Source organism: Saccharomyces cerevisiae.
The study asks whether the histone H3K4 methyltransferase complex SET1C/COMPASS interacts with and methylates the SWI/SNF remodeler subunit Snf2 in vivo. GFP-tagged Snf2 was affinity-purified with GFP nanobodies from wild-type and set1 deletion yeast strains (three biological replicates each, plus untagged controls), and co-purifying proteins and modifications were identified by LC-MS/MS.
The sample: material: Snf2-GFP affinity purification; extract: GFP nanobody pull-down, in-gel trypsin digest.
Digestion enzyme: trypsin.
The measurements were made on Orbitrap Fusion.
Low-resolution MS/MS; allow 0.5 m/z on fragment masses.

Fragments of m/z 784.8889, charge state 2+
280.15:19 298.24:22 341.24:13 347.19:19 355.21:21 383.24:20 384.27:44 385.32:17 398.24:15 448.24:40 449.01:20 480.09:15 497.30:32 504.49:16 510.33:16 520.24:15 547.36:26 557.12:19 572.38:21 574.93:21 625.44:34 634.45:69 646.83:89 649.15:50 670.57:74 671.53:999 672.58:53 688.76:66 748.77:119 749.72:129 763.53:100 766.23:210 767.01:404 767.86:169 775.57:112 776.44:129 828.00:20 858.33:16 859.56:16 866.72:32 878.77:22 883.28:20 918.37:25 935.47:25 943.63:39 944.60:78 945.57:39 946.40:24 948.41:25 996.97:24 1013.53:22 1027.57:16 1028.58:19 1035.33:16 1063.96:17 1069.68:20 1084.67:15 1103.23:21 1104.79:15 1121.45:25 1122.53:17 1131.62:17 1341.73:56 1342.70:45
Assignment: LNPNE[+57.0215]YFSVTTAR 70%; other 30%
Neutral mass: 1567.763 Da
Peak annotations:
448.24,y(4)+
547.36,y(5)+
625.44,b(5)+
634.45,y(6)+
671.53,y(11)++
763.53,y(7)-H2O+
935.47,b(7)+
944.60,y(8)+
945.57,y(8)+ isotope
1341.73,y(11)+
1342.70,y(11)+ isotope